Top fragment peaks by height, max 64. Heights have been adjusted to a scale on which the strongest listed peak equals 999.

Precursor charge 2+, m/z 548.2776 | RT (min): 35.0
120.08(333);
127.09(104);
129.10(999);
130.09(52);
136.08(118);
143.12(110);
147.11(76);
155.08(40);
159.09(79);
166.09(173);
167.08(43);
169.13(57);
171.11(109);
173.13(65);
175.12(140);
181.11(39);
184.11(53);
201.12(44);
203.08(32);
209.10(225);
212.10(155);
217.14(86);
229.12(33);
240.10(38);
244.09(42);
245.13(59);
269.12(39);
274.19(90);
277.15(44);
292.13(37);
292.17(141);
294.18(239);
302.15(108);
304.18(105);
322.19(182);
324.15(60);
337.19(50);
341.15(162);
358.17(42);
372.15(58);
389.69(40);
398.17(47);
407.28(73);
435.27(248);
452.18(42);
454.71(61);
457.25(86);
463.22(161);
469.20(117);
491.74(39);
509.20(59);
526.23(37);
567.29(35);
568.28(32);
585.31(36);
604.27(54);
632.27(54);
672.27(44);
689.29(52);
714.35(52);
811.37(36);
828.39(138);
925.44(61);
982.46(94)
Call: LGPNEQYKF [0.99]
Mods: none
Elemental formula: C51H74N12O15
Calculated monoisotopic mass: 1094.5397 Da
Bond coverage: 8 of 8
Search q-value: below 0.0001
Protein's organism: Mus musculus
Measured neutral mass: 1094.541 Da
Specificity: one end was not made by the enzyme
Order not shown by the fragments: none
Explained peaks: 120.08: immonium F, 136.08: immonium Y, 143.12: a2, 166.09: y1, 171.11: b2, 269.12: internal GPN, 277.15: y2-17, 294.18: y2, 341.15: internal PNE, 372.15: internal NEQ, 398.17: internal GPNE, 454.71: y7-17^2, 457.25: y3, 463.22: y7^2, 469.20: internal PNEQ, 491.74: y8^2, 567.29: y4-18, 568.28: y4-17, 585.31: y4, 632.27: internal PNEQY, 714.35: y5, 811.37: y6-17, 828.39: y6, 925.44: y7, 982.46: y8

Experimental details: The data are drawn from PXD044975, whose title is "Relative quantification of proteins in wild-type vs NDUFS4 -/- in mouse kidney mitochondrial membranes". The analysed material came from Mus musculus. The study examines how loss of complex I subunit NDUFS4, in a mouse model of Leigh syndrome, affects complex I structure, assembly and function. This dataset gives label-free relative quantification of proteins in kidney mitochondrial membranes from wild-type and ndufs4 knockout littermates, with repeated injections of one sample per genotype. Experimental condition: material: kidney mitochondrial membranes; genotype: Ndufs4 knockout (-/-); health: Leigh syndrome model; time: age 4-5 weeks. The protease here was trypsin. Recorded with HCD fragmentation (instrument: Q Exactive HF).